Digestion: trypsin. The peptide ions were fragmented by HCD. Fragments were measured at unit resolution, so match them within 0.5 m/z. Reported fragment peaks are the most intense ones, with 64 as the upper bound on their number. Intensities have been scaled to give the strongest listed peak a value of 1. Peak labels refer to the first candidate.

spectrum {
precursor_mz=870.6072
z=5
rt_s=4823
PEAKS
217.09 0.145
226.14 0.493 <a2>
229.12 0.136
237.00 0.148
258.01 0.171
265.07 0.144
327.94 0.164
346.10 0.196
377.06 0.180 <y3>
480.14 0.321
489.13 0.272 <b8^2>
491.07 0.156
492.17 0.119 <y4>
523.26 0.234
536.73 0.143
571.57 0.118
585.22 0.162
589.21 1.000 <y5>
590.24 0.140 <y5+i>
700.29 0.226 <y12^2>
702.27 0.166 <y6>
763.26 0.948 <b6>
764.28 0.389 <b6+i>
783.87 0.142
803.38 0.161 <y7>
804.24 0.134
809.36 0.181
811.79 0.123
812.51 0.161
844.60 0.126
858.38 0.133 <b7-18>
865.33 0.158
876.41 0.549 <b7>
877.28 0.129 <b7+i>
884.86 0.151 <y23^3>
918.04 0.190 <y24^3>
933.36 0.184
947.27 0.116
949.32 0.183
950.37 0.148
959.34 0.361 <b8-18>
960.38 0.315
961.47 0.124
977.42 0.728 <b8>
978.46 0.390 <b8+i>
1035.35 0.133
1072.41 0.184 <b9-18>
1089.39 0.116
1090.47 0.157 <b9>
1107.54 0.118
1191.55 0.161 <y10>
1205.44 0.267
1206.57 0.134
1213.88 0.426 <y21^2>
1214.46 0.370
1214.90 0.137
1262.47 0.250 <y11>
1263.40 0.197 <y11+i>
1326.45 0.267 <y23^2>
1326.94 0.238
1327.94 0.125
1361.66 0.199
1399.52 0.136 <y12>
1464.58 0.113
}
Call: RPC(+57.02)FSDLTLDETYVPKPFDGESFTFHADIC(+57.02)TLPDTEK
Certainty: strong, 90%
Modified residues: carbamidomethylation on C3 and carbamidomethylation on C30; Chemical formula: C194H286N46O64S2; Monoisotopic mass: 4347.9980 Da; Precursor mass error: +0.4 ppm; Intensity explained: 58%; Cleavages seen: 15 of 36; Neutral mass: 4348.000 Da; Order not fixed by the main ion series: R1-D6, D10-Y13, P15-K16, P17-F25, D28-C30, T35-K37